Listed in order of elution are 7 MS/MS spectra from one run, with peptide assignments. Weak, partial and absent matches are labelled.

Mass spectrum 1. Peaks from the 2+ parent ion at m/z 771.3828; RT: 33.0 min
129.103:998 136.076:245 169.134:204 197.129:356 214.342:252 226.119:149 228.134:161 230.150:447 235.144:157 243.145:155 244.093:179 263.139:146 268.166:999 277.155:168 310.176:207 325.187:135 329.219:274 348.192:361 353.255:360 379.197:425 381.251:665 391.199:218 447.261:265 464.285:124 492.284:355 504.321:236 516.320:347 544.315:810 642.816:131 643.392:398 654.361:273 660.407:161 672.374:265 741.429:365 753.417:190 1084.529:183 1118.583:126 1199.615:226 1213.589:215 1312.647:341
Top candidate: ENVGGDTQPDQLIR
Estimated confidence: tentative, 60%
Not ruled out: something else (tentative, 40%)
Measured neutral mass: 1540.751 Da
Peak labels: {"y(6)": 741.429, "y(11)": 1199.615, "b(2)": 244.093}

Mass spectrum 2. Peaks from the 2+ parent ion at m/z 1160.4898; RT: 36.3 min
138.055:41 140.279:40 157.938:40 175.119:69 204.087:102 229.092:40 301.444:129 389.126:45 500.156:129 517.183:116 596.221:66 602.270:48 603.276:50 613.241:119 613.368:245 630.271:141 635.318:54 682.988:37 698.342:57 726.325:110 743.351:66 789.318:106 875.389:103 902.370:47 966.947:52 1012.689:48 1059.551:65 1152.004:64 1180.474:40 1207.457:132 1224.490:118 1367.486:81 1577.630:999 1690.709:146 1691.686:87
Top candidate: NNC(cam)GALLPLC(cam)GC(cam)DSSC(cam)QTHR
Estimated confidence: good, 90%
Not ruled out: none
Modifications: carbamidomethylation on C3, carbamidomethylation on C10, carbamidomethylation on C12 and carbamidomethylation on C16; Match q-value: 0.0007; Measured neutral mass: 2318.965 Da; Order not fixed by the main ion series: G4-A5, P8-L9, G11-D13, S14-H19
Peak labels: {"y(1)": 175.119, "y(7)": 875.389, "y(10)": 1207.457, "y(11)": 1367.486, "y(13)": 1577.630, "y(13)(2+)": 789.318, "y(14)": 1690.709, "b(2)": 229.092, "b(3)": 389.126, "b(5)": 517.183, "b(6)": 630.271, "b(7)": 743.351, "b(5)-NH3": 500.156, "b(6)-NH3": 613.241, "b(7)-NH3": 726.325, "a(6)": 602.270}

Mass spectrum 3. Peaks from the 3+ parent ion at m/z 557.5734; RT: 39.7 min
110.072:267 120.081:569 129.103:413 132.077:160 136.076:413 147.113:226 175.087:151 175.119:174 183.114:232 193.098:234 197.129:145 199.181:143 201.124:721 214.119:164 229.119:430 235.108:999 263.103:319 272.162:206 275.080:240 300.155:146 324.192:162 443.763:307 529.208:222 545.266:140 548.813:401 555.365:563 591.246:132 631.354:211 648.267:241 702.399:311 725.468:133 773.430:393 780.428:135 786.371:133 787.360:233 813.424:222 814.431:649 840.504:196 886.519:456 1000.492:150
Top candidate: DFINC(cam)LQNHPEHM(ox)
Estimated confidence: good, 90%
Not ruled out: none
Modifications: carbamidomethylation on C5 and oxidation on M13; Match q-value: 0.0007; Measured neutral mass: 1669.698 Da; Order not fixed by the main ion series: D1-F2, C5-H9, P10-M13
Peak labels: {"y(4)": 529.208, "y(9)(2+)": 591.246, "y(10)(2+)": 648.267, "b(2)": 263.103, "a(2)": 235.108, "imm. H": 110.072, "imm. F": 120.081}

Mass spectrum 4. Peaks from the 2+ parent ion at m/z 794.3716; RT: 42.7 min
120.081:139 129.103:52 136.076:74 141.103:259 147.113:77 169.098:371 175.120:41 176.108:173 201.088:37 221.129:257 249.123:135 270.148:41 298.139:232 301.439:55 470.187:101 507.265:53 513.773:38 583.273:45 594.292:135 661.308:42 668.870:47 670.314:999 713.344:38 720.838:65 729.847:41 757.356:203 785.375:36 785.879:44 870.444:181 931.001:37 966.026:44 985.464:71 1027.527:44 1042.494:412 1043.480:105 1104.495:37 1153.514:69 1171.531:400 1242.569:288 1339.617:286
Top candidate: FTPAEGDIYSC(cam)TVK
Estimated confidence: firm, 99%
Not ruled out: none
Modifications: carbamidomethylation on C11; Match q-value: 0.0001; Measured neutral mass: 1586.729 Da; Order not fixed by the main ion series: C11-V13
Peak labels: {"y(1)": 147.113, "y(4)": 507.265, "y(5)": 594.292, "y(6)": 757.356, "y(7)": 870.444, "y(8)": 985.464, "y(9)": 1042.494, "y(10)": 1171.531, "y(11)": 1242.569, "y(12)": 1339.617, "y(12)(2+)": 670.314, "y(13)(2+)": 720.838, "b(2)": 249.123, "y(1)-H2O": 129.103, "y(10)-H2O": 1153.514, "y(12)-H2O(2+)": 661.308, "a(2)": 221.129, "precursor-H2O(2+)": 785.375, "int. PA-CO": 141.103, "int. PA": 169.098, "int. AE": 201.088, "int. PAE": 298.139, "int. PAEGD": 470.187, "int. PAEGDI": 583.273, "imm. F": 120.081, "imm. Y": 136.076, "precursor-H2O(2+) 13C": 785.879}

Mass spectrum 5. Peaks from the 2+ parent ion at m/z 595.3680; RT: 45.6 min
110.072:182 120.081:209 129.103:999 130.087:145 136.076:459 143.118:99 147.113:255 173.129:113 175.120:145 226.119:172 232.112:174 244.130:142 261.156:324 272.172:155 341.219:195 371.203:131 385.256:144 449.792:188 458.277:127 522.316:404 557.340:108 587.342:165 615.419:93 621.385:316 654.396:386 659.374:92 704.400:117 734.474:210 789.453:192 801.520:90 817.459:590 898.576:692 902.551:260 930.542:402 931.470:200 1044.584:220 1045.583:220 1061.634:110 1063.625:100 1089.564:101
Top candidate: KYPSVITIIR
Estimated confidence: firm, 99%
Not ruled out: none
Modifications: none; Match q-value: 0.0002; Measured neutral mass: 1188.721 Da; Order not fixed by the main ion series: S4-V5, I6-T7
Peak labels: {"y(1)": 175.120, "y(5)": 615.419, "y(7)": 801.520, "y(8)": 898.576, "y(8)(2+)": 449.792, "y(9)": 1061.634, "b(7)": 789.453, "b(8)": 902.551, "y(9)-H2O(2+)": 522.316, "b(3)-H2O": 371.203, "imm. Y": 136.076}
Probably co-isolated: NNM(ox)DTQTDIIVHLPR, 3+, precursor 594.97. Ions: y(2) 272.172, y(3) 385.256, y(5) 621.385, y(6) 734.474, y(9) 1063.625

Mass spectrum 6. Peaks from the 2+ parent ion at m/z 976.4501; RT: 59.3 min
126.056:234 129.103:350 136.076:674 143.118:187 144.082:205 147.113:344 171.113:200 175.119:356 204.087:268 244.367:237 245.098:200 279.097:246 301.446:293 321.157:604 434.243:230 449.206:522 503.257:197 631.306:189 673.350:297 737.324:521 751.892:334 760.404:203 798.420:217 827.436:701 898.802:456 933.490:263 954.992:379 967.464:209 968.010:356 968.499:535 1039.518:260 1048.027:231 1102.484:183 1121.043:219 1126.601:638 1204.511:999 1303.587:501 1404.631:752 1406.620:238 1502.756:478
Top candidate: GLYDVTVGC(cam)HLSC(cam)LDDK
Estimated confidence: firm, 99%
Not ruled out: none
Modifications: carbamidomethylation on C9 and carbamidomethylation on C13; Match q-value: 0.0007; Measured neutral mass: 1950.886 Da; Order not fixed by the main ion series: G1-L2, Y3-D4, G8-H10, S12-D16
Peak labels: {"y(1)": 147.113, "y(6)": 737.324, "y(10)": 1204.511, "y(11)": 1303.587, "y(12)": 1404.631, "b(2)": 171.113, "b(4)": 449.206, "b(10)": 1102.484, "y(1)-H2O": 129.103, "b(6)-H2O": 631.306, "a(2)": 143.118, "imm. Y": 136.076}

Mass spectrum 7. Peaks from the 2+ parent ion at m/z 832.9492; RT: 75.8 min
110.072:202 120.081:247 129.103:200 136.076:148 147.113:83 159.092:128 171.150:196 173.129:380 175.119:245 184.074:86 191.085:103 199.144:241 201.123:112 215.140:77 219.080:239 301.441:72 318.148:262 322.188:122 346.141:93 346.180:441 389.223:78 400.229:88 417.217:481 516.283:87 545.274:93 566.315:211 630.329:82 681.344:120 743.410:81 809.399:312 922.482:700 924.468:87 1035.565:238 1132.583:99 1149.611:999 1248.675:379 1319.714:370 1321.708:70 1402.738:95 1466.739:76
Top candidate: VVM(ox)AVNIIQDMLFR
Estimated confidence: firm, 99%
Not ruled out: none
Modifications: oxidation on M3; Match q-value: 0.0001; Measured neutral mass: 1663.884 Da; Order not fixed by the main ion series: M11-L12
Peak labels: {"y(1)": 175.119, "y(2)": 322.188, "y(4)": 566.315, "y(5)": 681.344, "y(6)": 809.399, "y(7)": 922.482, "y(8)": 1035.565, "y(9)": 1149.611, "y(10)": 1248.675, "y(11)": 1319.714, "y(12)": 1466.739, "b(2)": 199.144, "b(3)": 346.180, "b(4)": 417.217, "b(5)": 516.283, "b(6)": 630.329, "b(7)": 743.410, "y(9)-NH3": 1132.583, "a(2)": 171.150, "a(4)": 389.223, "int. M(ox)A-CO": 191.085, "int. M(ox)A": 219.080, "int. VM(ox)A": 318.148, "imm. F": 120.081}

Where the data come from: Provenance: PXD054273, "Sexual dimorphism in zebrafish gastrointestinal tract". Organism: Danio rerio. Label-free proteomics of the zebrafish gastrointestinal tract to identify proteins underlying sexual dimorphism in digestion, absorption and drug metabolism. Recorded for this sample: material: gastrointestinal tract. Digestion: trypsin. The instrument in this experiment was Q Exactive HF; ions were fragmented by HCD.